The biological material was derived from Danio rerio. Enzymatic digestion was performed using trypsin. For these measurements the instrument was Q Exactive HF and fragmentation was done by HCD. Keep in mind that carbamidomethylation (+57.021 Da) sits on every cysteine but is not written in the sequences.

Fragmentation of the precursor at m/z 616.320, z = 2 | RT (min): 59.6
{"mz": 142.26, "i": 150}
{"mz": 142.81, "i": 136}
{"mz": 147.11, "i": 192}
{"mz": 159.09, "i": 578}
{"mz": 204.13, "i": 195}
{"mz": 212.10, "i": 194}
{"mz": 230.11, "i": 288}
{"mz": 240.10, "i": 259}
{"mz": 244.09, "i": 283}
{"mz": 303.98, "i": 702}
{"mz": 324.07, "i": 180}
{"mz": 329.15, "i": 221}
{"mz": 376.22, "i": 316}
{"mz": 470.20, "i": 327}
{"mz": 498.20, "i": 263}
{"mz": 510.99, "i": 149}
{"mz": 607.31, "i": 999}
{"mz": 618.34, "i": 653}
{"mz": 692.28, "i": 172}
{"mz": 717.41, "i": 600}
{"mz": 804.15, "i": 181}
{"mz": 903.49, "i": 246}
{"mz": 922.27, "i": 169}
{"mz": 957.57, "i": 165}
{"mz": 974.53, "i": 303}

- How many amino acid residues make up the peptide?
  Length: 11 residues.

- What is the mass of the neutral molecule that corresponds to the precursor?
  The expression (m/z − 1.00728) × 2 evaluates to 1230.625 Da.

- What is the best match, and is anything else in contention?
  QEAWVLETAGK (0.99)

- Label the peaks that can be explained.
  147.11 y1 | 204.13 y2 | 376.22 y4 | 618.34 y6 | 717.41 y7 | 903.49 y8 | 974.53 y9 | 329.15 b3 | 240.10 b2-H2O | 498.20 b4-NH3 | 230.11 a2 | 607.31 parent-H2O^2+ | 159.09 immonium W